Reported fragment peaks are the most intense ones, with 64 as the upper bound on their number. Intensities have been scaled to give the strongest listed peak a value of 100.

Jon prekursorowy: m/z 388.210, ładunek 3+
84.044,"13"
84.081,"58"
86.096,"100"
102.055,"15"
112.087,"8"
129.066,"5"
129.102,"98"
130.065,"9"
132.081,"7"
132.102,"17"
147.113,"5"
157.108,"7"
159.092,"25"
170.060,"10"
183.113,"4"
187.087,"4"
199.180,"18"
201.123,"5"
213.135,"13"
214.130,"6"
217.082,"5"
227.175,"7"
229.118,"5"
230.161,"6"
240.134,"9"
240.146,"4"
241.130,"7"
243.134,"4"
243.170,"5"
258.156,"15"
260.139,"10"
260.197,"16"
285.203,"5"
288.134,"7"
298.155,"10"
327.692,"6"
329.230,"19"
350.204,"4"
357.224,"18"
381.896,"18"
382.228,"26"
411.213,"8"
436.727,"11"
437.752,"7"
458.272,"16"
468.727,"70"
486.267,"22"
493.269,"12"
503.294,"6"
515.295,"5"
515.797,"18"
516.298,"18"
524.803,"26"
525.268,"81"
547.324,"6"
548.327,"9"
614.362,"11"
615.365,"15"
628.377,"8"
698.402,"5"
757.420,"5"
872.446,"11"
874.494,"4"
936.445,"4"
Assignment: ILDEM(+15.99)RKEL (prob. 99%)
Modified residues: oxidation on M5
Elemental formula: C49H87N13O17S
Explained intensity: 44%
Bonds covered: 4 of 8
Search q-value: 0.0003
Protein: Protein enabled homolog (ENAH, Q8N8S7)
Residues: 562-570
Protein's organism: Homo sapiens
Order not fixed by the main ion series: E4-E8
Labelled peaks: 132.102 (y1) | 411.213 (y6^2) | 936.445 (y7) | 468.727 (y7^2) | 525.268 (y8^2) | 227.175 (b2) | 243.134 (y2-H2O) | 628.377 (y5-CH4SO) | 757.420 (y6-CH4SO) | 872.446 (y7-CH4SO) | 436.727 (y7-CH4SO^2) | 493.269 (y8-CH4SO^2) | 199.180 (a2) | 84.044 (immonium E-H2O) | 84.081 (immonium K-NH3) | 86.096 (immonium L/I) | 102.055 (immonium E) | 112.087 (immonium R-NH3)
Likely interfering peptide: RTVEKTWKL, 3+, precursor 387.56. Ions: 258.156 (b2) | 260.197 (y2) | 357.224 (b3) | 486.267 (b4) | 547.324 (y4) | 614.362 (b5)

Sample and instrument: Organism: Homo sapiens. Sample conditions: run type: fraction series; strain: SK-N-MC expressing HLA-A*02:01; material: cells; health: Ewing sarcoma; treatment: interferon gamma; dose: 100 IU/mL; time: 24 h; extract: HLA class I peptides (bb7.2 immunoprecipitation); fraction: 9. Keep in mind that nobody digested this sample with a protease before measuring it. Run on Orbitrap Fusion, fragmented with HCD.